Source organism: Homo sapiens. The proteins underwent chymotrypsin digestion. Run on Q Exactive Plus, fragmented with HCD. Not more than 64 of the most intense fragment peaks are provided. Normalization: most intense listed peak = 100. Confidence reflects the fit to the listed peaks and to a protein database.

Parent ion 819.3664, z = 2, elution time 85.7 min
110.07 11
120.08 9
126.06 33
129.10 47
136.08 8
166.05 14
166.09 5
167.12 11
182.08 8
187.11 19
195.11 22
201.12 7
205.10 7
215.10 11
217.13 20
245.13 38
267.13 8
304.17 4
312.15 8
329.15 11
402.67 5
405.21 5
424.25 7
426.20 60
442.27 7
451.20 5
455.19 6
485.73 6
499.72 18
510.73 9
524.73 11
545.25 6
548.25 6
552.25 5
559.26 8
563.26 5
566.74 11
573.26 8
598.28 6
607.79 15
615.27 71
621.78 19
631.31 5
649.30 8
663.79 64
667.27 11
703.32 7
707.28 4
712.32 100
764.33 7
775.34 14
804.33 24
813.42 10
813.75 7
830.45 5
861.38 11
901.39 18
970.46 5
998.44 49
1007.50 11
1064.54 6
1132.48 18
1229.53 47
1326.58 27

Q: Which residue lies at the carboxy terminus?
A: Tyrosine (Y)

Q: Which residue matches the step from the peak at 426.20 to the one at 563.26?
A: The peaks are 137.06 apart, matching histidine (H) with residue mass 137.06.

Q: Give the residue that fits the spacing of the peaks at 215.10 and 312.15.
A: The gap equals 97.05 and corresponds to proline (P), which has a residue mass of 97.05.

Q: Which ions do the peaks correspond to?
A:
mz,ion
182.08,y1 +Y
329.15,y2 +F
426.20,y3 +P
563.26,y4 +H
775.34,y6 +PD
1132.48,y9 +PME
566.74,y9^2+
1229.53,y10 +P
615.27,y10^2+
1326.58,y11 +P
663.79,y11^2+
712.32,y12^2+ +P
215.10,b2 +DV
312.15,b3 +P
545.25,y4-H2O
703.32,y12-H2O^2+
187.11,a2
167.12,internal-PP-CO
195.11,internal-PP
217.13,internal-PF-CO
245.13,internal-PF
455.19,internal-PPME
552.25,internal-PPPME
649.30,internal-PPPPME
667.27,internal-PPMEPD
707.28,internal-PMEPDH
110.07,Imm-H
120.08,Imm-F
136.08,Imm-Y

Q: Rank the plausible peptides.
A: DVPPPPMEPDHPFY (0.99)